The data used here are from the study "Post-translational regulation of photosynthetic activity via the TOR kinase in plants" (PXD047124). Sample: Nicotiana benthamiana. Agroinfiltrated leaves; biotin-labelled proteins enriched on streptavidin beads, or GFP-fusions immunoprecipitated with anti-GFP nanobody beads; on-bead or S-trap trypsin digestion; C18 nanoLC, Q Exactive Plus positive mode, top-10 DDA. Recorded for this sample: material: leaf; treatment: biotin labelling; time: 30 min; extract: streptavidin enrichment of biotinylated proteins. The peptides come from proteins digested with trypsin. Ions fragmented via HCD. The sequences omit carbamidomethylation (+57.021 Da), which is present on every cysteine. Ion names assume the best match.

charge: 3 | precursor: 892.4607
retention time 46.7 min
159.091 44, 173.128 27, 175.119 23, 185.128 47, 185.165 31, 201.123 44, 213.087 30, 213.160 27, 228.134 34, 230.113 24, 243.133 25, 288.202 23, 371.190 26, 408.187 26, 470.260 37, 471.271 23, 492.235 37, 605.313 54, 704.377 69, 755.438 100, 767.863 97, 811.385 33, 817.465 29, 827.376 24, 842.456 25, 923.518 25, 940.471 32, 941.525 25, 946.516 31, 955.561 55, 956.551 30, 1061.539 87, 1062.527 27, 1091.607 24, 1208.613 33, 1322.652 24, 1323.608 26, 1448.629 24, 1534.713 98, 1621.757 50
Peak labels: 492.235 y4 | 605.313 y5 +L | 704.377 y6 +V | 817.465 y7 +I | 946.516 y8 +E | 1061.539 y9 +D | 1208.613 y10 +F | 1322.652 y11 +N | 1534.713 y13 +PD | 767.863 y13^2 | 1621.757 y14 +S | 811.385 y14^2 | 185.128 b2 +LA | 470.260 b5 +STP | 842.456 b9 | 941.525 b10 +V | 923.518 b10-H2O | 173.128 internal LS-CO | 185.165 internal VL-CO | 201.123 internal LS | 213.087 internal PD | 213.160 internal VL | 243.133 internal EI | 371.190 internal PSSV
Peptide call: LASTPSSVVVLSPDNFDEIVLDETK (prob. 50%); IASTPSSVVVLSPDNFDEIVLDETK (prob. 50%)